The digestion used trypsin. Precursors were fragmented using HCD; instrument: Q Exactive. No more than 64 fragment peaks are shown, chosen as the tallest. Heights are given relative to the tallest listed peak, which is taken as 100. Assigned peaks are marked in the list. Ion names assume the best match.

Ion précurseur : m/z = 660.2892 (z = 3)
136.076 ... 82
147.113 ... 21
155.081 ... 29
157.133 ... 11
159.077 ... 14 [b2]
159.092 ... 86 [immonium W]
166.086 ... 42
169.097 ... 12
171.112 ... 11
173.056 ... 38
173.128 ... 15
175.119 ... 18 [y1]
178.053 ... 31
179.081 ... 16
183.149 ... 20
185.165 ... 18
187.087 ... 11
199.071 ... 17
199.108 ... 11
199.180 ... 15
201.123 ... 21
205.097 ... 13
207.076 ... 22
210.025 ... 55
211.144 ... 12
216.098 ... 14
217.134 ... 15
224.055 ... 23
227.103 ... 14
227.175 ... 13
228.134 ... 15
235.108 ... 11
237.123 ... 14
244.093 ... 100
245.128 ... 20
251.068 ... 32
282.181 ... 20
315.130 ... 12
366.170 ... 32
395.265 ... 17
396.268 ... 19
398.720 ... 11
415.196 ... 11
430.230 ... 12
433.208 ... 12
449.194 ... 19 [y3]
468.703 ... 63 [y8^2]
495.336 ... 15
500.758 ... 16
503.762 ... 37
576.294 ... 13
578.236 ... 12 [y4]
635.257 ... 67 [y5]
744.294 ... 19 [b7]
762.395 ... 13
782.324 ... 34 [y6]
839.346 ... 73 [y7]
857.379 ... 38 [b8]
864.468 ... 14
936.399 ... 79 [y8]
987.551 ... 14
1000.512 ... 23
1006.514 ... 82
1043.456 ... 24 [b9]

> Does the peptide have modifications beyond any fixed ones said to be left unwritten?
Yes: carbamidomethylation on C16.

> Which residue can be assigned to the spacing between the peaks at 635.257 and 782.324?
Measured gap 147.067 versus residue mass 147.068: a match to phenylalanine (F).

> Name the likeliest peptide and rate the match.
TGEDGHFLWPGFGENC(cam)R
ID confidence: almost certain, 99%